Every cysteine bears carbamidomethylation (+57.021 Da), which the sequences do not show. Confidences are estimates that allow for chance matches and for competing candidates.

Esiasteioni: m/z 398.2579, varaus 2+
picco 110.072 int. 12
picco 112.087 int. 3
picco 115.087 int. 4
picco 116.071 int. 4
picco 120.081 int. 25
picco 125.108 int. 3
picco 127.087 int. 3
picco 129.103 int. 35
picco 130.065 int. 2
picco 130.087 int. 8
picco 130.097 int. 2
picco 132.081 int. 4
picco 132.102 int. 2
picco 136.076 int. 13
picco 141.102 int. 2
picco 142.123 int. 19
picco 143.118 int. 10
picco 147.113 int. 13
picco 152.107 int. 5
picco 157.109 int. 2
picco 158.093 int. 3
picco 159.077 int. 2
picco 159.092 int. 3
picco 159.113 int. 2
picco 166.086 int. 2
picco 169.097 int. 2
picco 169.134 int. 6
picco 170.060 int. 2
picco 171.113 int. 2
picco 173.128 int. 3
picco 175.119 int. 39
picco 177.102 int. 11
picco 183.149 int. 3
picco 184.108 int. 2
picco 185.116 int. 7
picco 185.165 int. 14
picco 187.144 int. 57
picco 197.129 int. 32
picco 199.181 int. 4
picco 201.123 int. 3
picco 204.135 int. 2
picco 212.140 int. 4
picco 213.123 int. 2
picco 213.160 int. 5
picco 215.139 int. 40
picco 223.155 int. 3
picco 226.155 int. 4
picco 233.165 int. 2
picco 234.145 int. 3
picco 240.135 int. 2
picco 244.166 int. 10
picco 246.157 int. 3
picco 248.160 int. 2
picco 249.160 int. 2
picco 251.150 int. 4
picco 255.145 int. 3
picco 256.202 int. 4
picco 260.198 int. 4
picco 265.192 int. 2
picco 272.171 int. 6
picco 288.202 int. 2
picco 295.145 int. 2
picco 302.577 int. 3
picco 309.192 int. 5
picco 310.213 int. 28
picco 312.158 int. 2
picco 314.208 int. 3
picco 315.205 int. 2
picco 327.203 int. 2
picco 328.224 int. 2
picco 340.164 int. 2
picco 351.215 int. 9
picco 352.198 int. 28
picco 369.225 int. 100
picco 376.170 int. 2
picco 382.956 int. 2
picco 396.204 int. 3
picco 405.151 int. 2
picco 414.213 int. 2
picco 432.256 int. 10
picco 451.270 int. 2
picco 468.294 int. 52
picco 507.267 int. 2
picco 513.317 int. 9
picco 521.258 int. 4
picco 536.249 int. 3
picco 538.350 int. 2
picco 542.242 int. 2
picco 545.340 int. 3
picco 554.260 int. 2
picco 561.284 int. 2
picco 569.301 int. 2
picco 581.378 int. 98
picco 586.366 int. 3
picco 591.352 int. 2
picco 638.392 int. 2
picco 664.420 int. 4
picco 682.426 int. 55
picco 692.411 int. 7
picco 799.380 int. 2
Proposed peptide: ITLVPPR (prob. 0.99)
Modifications: none; Theoretical neutral mass: 794.5014 Da; Matched intensity: 62%; Bond coverage: 6 of 6; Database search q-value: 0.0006; Source protein: Basement membrane-specific heparan sulfate proteoglycan core protein (GEV33_012193, A0A8J6HA11); Location: 2673-2679; Protein's organism: Tenebrio molitor; Measured neutral mass: 794.501 Da; Order not shown by the fragments: none
Fragment ions: 175.119 [y1], 272.171 [y2], 369.225 [y3], 468.294 [y4], 581.378 [y5], 682.426 [y6], 215.139 [b2], 328.224 [b3], 157.109 [y1-H2O], 158.093 [y1-NH3], 255.145 [y2-NH3], 351.215 [y3-H2O], 352.198 [y3-NH3], 451.270 [y4-NH3], 664.420 [y6-H2O], 197.129 [b2-H2O], 310.213 [b3-H2O], 187.144 [a2], 185.165 [internal-LV-CO], 213.160 [internal-LV], 314.208 [internal-TLV], 112.087 [R-NH3 immonium]

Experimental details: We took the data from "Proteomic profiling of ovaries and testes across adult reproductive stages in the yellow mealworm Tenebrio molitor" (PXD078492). Sample organism: Tenebrio molitor. Digestion: trypsin. For these measurements the instrument was Q Exactive HF and fragmentation was done by HCD.